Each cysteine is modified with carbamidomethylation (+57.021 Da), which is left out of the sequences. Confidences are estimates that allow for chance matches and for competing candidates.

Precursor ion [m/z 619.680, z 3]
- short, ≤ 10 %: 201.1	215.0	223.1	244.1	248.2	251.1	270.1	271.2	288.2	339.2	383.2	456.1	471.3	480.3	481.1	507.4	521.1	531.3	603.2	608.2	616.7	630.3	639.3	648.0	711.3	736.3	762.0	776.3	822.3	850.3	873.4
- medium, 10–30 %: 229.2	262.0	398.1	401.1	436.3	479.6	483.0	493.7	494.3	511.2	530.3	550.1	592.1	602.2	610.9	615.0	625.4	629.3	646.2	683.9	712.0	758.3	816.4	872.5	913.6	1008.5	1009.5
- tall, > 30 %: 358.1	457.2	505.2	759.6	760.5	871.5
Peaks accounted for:
288.2 → y2
401.1 → y3
201.1 → y3^2
530.3 → y4
629.3 → y5
758.3 → y6
871.5 → y7
1008.5 → y8
505.2 → y8^2
625.4 → y10^2
711.3 → y12^2
759.6 → y13^2
339.2 → b3
736.3 → b7
493.7 → b9^2
615.0 → b11^2
270.1 → y2-H2O
383.2 → y3-H2O
776.3 → b14-H2O^2
436.3 → b4 or y7^2
630.3 → y5 iso1
Peptide candidates:
1. (-17.03)-QVKPGDQLHLEVEIIR [secure, 99%]
Mods: cyclisation to pyroglutamate on the N-terminus; Bond coverage: 11 of 15; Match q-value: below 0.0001; Protein match: 3-hydroxyacyl-[acyl-carrier-protein] dehydratase FabZ (fabZ, P94584); Protein positions: 96-111; Organism: Bacillus subtilis; Residues the ladder does not order: Q1-K3, G5-D6, I15-R16

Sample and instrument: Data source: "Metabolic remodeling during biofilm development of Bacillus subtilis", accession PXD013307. The sample analysed here came from Bacillus subtilis subsp. subtilis NCIB 3610 = ATCC 6051 = DSM 10. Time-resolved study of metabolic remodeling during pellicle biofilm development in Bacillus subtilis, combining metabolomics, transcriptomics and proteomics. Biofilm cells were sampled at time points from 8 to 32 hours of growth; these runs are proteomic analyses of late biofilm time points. Sample details: strain: NCIB 3610; material: pellicle biofilm cells; time: 32 h. Digest: trypsin. The method of fragmentation was HCD. The fragment scans are low resolution (about ±0.5 m/z).